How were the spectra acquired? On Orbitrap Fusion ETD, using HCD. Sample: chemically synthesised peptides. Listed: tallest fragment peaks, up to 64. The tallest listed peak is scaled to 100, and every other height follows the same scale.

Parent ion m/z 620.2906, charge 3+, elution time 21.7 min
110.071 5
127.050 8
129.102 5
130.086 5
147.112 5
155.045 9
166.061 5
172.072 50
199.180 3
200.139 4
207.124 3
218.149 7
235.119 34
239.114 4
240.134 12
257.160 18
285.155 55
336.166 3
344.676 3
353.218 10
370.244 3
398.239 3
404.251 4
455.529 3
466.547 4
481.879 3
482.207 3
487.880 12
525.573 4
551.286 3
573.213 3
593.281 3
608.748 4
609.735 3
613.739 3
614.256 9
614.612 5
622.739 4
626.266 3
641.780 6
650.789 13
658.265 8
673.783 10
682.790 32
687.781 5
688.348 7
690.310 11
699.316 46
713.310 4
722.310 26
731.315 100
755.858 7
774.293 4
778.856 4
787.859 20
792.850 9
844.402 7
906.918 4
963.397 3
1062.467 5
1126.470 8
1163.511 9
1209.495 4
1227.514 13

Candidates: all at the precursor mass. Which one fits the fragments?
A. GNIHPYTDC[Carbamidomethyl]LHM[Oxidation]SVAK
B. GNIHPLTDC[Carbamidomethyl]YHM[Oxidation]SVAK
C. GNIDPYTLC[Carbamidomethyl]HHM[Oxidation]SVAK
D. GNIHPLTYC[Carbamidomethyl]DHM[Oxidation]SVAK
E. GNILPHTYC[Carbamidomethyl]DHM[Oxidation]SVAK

Answer: E
Compare the matched b and y ions: 10 for A, 13 for B, 10 for C, 15 for D and 18 for E.

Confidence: 99%
Fragment assignments: 110.07 -> imm. H | 129.10 -> y(1)-H2O | 130.09 -> y(1)-NH3 | 147.11 -> y(1) | 155.05 -> b(2)-NH3 | 172.07 -> b(2) | 200.14 -> y(2)-H2O | 207.12 -> PH-CO internal | 218.15 -> y(2) | 235.12 -> PH internal | 239.11 -> HT internal | 257.16 -> a(3) | 285.16 -> b(3) | 336.17 -> y(6)-NH3²⁺ | 344.68 -> y(6)²⁺ | 370.24 -> a(4) | 398.24 -> b(4) | 404.25 -> y(4) | 482.21 -> y(8)²⁺ | 525.57 -> y(13)³⁺ | 551.29 -> y(5) | 614.26 -> y(10)²⁺ | 614.61 -> parent-NH3³⁺ | 650.79 -> y(11)-CH4SO²⁺ | 673.78 -> y(11)-H2O²⁺ | 682.79 -> y(11)²⁺ | 688.35 -> y(6) | 699.32 -> y(12)-CH4SO²⁺ | 722.31 -> y(12)-H2O²⁺ | 731.32 -> y(12)²⁺ | 755.86 -> y(13)-CH4SO²⁺ | 774.29 -> PHTYC[Carbamidomethyl]D internal | 778.86 -> y(13)-H2O²⁺ | 787.86 -> y(13)²⁺ | 844.40 -> y(14)²⁺ | 963.40 -> y(8) | 1062.47 -> y(9)-CH4SO | 1126.47 -> y(9) | 1163.51 -> y(10)-CH4SO | 1209.50 -> y(10)-H2O | 1227.51 -> y(10)